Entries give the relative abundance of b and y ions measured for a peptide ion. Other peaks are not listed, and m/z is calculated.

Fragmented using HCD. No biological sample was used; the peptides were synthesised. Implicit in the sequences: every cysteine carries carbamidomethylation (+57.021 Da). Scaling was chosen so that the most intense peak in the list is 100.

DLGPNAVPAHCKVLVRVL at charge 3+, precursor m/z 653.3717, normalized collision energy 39
132.102	62 y1;
229.118	56 b2;
286.140	11 b3;
383.193	7 b4;
387.271	9 y3;
486.340	11 y4;
562.342	47 y9^2;
597.861	10 y10^2;
599.424	28 y5;
646.387	100 y11^2;
695.921	12 y12^2;
826.587	30 y7;
986.618	38 y8;
1123.677	12 y9;
1194.714	10 y10;
1291.767	47 y11

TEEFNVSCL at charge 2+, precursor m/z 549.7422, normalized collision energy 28
132.102	72 y1;
231.098	35 b2;
292.133	100 y2;
360.140	24 b3;
379.165	48 y3;
507.209	16 b4;
621.251	51 b5;
720.320	39 b6;
807.352	13 b7

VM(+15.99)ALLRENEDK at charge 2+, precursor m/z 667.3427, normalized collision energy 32
147.113	50 y1;
247.111	38 b2;
262.140	61 y2;
318.148	34 b3;
391.182	15 y3;
431.232	5 b4;
505.225	9 y4;
508.772	6 y8^2;
544.291	23 y9^2;
617.808	55 y10^2;
634.268	5 y5;
700.417	4 b6;
790.369	19 y6;
829.460	6 b7;
903.453	35 y7;
943.503	5 b8;
1016.537	28 y8;
1072.546	26 b9;
1087.574	100 y9;
1187.573	21 b10;
1234.610	5 y10

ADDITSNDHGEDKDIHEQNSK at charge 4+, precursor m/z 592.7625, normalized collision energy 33
147.113	6 y1;
187.071	42 b2;
234.145	5 y2;
302.098	58 b3;
348.188	4 y3;
371.678	22 y6^2;
415.182	2 b4;
428.220	33 y7^2;
476.246	6 y4;
485.733	4 y8^2;
512.906	4 y13^3;
516.230	2 b5;
549.781	12 y9^2;
551.248	3 y14^3;
589.263	9 y15^3;
603.262	1 b6;
605.289	17 y5;
607.294	7 y10^2;
618.273	27 y16^3;
631.601	2 b17^3;
651.956	100 y17^3;
671.815	1 y11^2;
689.651	19 y18^3;
700.326	13 y12^2;
727.993	25 y19^3;
742.348	15 y6;
766.335	8 y20^3;
768.856	18 y13^2;
826.369	4 y14^2;
855.432	5 y7;
883.390	8 y15^2;
926.906	16 y16^2;
970.459	6 y8;
977.430	28 y17^2;
1033.972	1 y18^2;
1098.554	1 y9;
1399.645	1 y12

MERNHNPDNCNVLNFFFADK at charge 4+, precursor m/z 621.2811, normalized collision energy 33
147.113	17 y1;
262.140	10 y2;
333.177	21 y3;
370.158	3 b9^3;
391.672	14 b6^2;
423.501	4 b10^3;
461.516	5 b11^3;
480.245	34 y4;
494.538	4 b12^3;
497.712	14 b8^2;
554.733	39 b9^2;
627.314	29 y5;
634.748	38 b10^2;
668.293	11 b16^3;
668.293	11 b5;
691.770	100 b11^2;
741.304	43 b12^2;
774.382	29 y6;
782.336	29 b6;
797.846	5 b13^2;
854.868	5 b14^2;
888.425	52 y7;
994.416	7 b8;
1001.509	28 y8

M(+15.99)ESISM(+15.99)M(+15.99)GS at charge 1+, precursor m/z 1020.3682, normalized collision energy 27
277.085	23 b2;
310.107	35 y3;
364.117	13 b3;
457.142	51 y4;
477.201	8 b4;
544.174	100 y5;
564.233	14 b5;
657.258	18 y6;
711.269	10 b6;
744.290	28 y7;
858.304	12 b7;
915.326	9 b8

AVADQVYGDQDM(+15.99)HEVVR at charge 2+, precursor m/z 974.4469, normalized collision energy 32
171.113	50 b2;
175.119	27 y1;
242.150	21 b3;
274.187	19 y2;
357.177	24 b4;
373.256	25 y3;
485.235	50 b5;
502.298	22 y4;
515.243	2 y8^2;
572.756	1 y9^2;
584.304	32 b6;
601.267	9 y10^2;
639.357	22 y5;
682.799	23 y11^2;
732.333	9 y12^2;
747.367	5 b7;
786.393	24 y6;
796.362	6 y13^2;
804.389	2 b8;
853.876	9 y14^2;
889.394	15 y15^2;
901.420	12 y7;
919.416	2 b9;
938.928	1 y16^2;
1029.478	24 y8;
1144.505	16 y9;
1201.527	78 y10;
1364.590	100 y11;
1446.595	2 b13;
1463.658	24 y12;
1575.638	4 b14;
1591.717	4 y13;
1674.706	1 b15;
1706.744	3 y14;
1773.775	2 b16;
1777.781	2 y15

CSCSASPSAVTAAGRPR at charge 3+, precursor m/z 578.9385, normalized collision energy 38
175.119	18 y1;
248.070	41 b2;
272.172	25 y2;
364.712	9 y7^2;
408.101	12 b3;
414.246	8 y8^2;
449.764	10 y9^2;
485.294	6 y4;
493.281	14 y10^2;
541.807	100 y11^2;
556.331	13 y5;
585.323	64 y12^2;
620.841	44 y13^2;
627.369	16 y6;
664.357	72 y14^2;
728.416	35 y7;
744.373	49 y15^2;
787.889	15 y16^2;
827.485	13 y8;
898.522	8 y9;
985.554	10 y10;
1082.607	18 y11;
1169.639	2 y12

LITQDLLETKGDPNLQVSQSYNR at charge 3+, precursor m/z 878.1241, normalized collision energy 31
175.119	27 y1;
227.175	57 b2;
289.162	9 y2;
328.223	13 b3;
539.257	28 y4;
571.309	21 b5;
653.331	12 y11^2;
667.316	28 y5;
684.393	12 b6;
754.348	100 y6;
769.907	8 b14^2;
803.403	21 y14^2;
853.416	82 y7;
853.926	19 y15^2;
918.448	25 y16^2;
974.990	31 y17^2;
981.475	58 y8;
1031.532	28 y18^2;
1089.045	32 y19^2;
1094.559	16 y9;
1153.075	15 y20^2;
1203.598	37 y21^2;
1305.655	65 y11;
1327.710	19 b12;
1477.703	17 y13

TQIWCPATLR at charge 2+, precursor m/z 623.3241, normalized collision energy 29
175.119	5 y1;
230.114	100 b2;
288.203	2 y2;
343.198	24 b3;
359.189	2 y6^2;
389.251	2 y3;
452.229	3 y7^2;
460.288	1 y4;
508.771	1 y8^2;
529.277	5 b4;
557.341	41 y5;
689.308	3 b5;
717.371	47 y6;
903.451	93 y7;
1016.535	67 y8

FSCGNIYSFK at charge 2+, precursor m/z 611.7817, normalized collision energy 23
147.113	7 y1;
235.108	46 b2;
294.181	10 y2;
381.213	25 y3;
395.138	8 b3;
452.160	3 b4;
494.731	97 y8^2;
538.247	42 y9^2;
544.277	34 y4;
566.203	3 b5;
657.361	9 y5;
679.287	7 b6;
771.404	12 y6;
828.425	66 y7;
842.350	5 b7;
929.382	2 b8;
988.456	100 y8;
1075.488	42 y9

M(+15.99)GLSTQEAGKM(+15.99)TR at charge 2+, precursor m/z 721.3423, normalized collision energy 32
175.119	15 y1;
205.064	57 b2;
276.167	13 y2;
318.148	100 b3;
405.180	15 b4;
423.202	18 y3;
519.256	15 y9^2;
562.772	32 y10^2;
608.318	30 y5;
619.314	15 y11^2;
634.286	12 b6;
647.825	11 y12^2;
679.356	44 y6;
763.329	11 b7;
808.398	47 y7;
936.457	41 y8;
1037.504	49 y9;
1124.536	71 y10;
1294.642	14 y12

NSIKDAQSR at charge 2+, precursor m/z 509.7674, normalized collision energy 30
175.119	10 y1;
202.082	33 b2;
315.166	18 b3;
352.688	24 y6^2;
390.210	2 y3;
409.230	29 y7^2;
443.261	3 b4;
452.746	34 y8^2;
461.247	40 y4;
558.288	9 b5;
576.274	75 y5;
704.369	100 y6;
817.453	24 y7;
904.485	7 y8